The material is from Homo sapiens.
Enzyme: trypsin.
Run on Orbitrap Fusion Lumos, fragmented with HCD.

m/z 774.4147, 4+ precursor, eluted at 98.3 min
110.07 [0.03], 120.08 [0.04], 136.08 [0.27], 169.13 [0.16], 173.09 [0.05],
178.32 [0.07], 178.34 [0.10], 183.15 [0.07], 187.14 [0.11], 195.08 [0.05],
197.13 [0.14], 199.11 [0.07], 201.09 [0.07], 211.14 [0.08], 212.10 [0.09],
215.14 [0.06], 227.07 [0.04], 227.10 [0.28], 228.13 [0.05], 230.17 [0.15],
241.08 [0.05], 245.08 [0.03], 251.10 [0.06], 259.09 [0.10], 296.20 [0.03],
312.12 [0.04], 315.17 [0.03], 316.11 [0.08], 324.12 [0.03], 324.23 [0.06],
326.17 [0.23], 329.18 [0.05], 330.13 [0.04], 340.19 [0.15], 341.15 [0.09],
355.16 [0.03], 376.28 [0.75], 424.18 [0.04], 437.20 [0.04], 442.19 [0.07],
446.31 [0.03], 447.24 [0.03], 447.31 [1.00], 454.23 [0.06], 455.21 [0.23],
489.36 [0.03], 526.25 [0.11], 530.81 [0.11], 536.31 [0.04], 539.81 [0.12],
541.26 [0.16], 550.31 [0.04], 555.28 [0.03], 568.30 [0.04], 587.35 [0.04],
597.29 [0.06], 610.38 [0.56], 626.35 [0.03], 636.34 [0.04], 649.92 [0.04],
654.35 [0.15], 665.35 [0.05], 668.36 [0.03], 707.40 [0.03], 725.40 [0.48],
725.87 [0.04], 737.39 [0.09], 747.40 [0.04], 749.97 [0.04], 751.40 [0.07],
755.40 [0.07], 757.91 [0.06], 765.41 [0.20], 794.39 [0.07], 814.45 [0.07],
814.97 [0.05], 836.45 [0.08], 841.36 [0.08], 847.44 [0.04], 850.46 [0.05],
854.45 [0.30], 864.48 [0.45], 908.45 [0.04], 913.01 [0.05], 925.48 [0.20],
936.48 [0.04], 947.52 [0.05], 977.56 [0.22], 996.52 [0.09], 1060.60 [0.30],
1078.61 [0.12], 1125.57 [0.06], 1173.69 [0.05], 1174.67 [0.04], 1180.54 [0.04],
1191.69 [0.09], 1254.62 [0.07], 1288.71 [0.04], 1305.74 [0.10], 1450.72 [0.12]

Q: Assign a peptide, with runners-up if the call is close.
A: LPIPESQVITINPELPVEEAAEDYAK(tmt)
Estimated confidence: 99%
Also possible: none

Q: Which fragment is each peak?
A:
- 136.08: Imm-Y
- 169.13: PV-CO internal
- 173.09: EA-CO internal
- 183.15: a2
- 187.14: IT-CO internal
- 197.13: PV internal
- 199.11: PE-CO internal
- 201.09: EA internal
- 211.14: b2
- 212.10: NP internal
- 215.14: IT internal
- 227.07: ED-H2O internal
- 227.10: PE internal
- 228.13: QV internal
- 230.17: cleaved tag
- 241.08: EE-H2O internal
- 245.08: ED internal
- 259.09: EE internal
- 312.12: EEA-H2O internal
- 315.17: SQV internal
- 316.11: AED internal
- 324.23: b3
- 326.17: PVE internal
- 329.18: TIN internal
- 330.13: EEA internal
- 340.19: IPE internal
- 341.15: NPE internal
- 376.28: y1
- 442.19: PESQ internal
- 447.31: y2
- 454.23: INPE internal
- 455.21: PVEE internal
- 526.25: PVEEA internal
- 536.31: PELPV internal
- 541.26: PESQV internal
- 597.29: PVEEAA internal
- 610.38: y3
- 654.35: PESQVI internal
- 665.35: PELPVE internal
- 707.40: y4-H2O
- 725.40: y4
- 725.87: y11 2+
- 747.40: b7-H2O
- 765.41: b7
- 854.45: y5
- 864.48: b8
- 925.48: y6
- 977.56: b9
- 996.52: y7
- 1060.60: b10-H2O
- 1078.61: b10
- 1125.57: y8
- 1173.69: b11-H2O
- 1174.67: b11-NH3
- 1191.69: b11
- 1288.71: b12-NH3
- 1305.74: b12
- 1450.72: y11